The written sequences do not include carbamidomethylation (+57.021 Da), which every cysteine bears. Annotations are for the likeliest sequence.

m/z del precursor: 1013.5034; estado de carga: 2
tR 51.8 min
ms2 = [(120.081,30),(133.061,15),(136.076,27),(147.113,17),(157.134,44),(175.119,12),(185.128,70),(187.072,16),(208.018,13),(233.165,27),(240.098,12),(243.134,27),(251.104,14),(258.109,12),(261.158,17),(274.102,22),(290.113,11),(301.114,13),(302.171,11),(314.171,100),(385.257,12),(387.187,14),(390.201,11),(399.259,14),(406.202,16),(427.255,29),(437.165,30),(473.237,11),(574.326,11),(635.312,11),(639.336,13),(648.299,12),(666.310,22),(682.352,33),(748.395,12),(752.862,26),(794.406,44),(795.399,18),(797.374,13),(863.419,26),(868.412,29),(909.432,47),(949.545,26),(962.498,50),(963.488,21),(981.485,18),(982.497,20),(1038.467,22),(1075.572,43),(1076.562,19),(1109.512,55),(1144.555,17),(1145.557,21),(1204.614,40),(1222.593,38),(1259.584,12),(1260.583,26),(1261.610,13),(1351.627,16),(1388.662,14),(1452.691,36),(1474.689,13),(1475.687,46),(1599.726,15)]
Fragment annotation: 147.113 y1 | 666.310 y5 | 794.406 y6 | 909.432 y7 | 1038.467 y8 | 1109.512 y9 | 1222.593 y10 | 1351.627 y11 | 1452.691 y12 | 185.128 b2 | 314.171 b3 | 427.255 b4 | 574.326 b5 | 648.299 y5-H2O | 157.134 a2 | 399.259 a4 | 390.201 internal-ELF | 120.081 imm(F)
Candidate sequences:
1. ALELFTEIAEDKEQFDK [confident]
Molecular formula: C91H140N20O32
Theoretical neutral mass: 2024.9943 Da
Mass error: -1.0 ppm
Bonds covered: 12 of 16
Observed mass: 2024.992 Da
Residues whose order the peaks leave open: A1-L2, E13-D16

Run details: Protein cleavage by trypsin. The peptide ions were fragmented by HCD; the mass spectrometer was Q Exactive.